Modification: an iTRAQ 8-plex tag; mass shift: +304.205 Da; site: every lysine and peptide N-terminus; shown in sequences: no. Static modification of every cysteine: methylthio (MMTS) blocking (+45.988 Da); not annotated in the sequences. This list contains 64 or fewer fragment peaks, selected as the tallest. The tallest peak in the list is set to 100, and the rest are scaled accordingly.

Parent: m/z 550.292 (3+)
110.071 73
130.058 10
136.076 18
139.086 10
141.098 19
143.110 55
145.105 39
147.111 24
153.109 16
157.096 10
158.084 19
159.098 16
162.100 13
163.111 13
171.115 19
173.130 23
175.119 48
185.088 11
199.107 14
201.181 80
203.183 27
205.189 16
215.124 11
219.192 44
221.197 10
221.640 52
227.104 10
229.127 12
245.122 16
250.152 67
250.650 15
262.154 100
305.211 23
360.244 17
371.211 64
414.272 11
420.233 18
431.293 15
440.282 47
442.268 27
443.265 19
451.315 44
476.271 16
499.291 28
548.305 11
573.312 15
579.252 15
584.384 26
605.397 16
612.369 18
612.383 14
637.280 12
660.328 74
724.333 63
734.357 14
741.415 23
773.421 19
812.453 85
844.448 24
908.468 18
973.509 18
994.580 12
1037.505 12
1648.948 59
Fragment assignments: 175.119 is y1, 262.154 is y2, 724.333 is y6, 908.468 is y8, 1037.505 is y9, 442.268 is b1, 221.640 is b1^2, 499.291 is b2, 250.152 is b2^2, 612.383 is b3, 741.415 is b4, 371.211 is b4^2, 812.453 is b5, 245.122 is y2-17, 660.328 is y6-64, 773.421 is y7-64, 844.448 is y8-64, 994.580 is b7-18, 414.272 is a1, 584.384 is a3, 171.115 is int(GL), 110.071 is immonium H, 305.211 is tag ion
Peptide matches:
- HGLEAISIM[Oxidation]DSR (99%)
Modifications: oxidation on M9; Elemental formula: C62[13C]7H117N20[15N]O23S; Intensity explained: 50%; Cleavages seen: 8 of 11; From protein: Valine--tRNA ligase (VARS1, P26640); Location: 607-618; Taxon: Homo sapiens; Residues whose order the peaks leave open: S7-D10

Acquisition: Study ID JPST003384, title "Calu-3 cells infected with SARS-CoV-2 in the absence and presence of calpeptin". Organism of origin: Homo sapiens. The sample: strain: Calu-3; material: cells. Proteins were digested with trypsin. The measurements were made on TripleTOF 5600.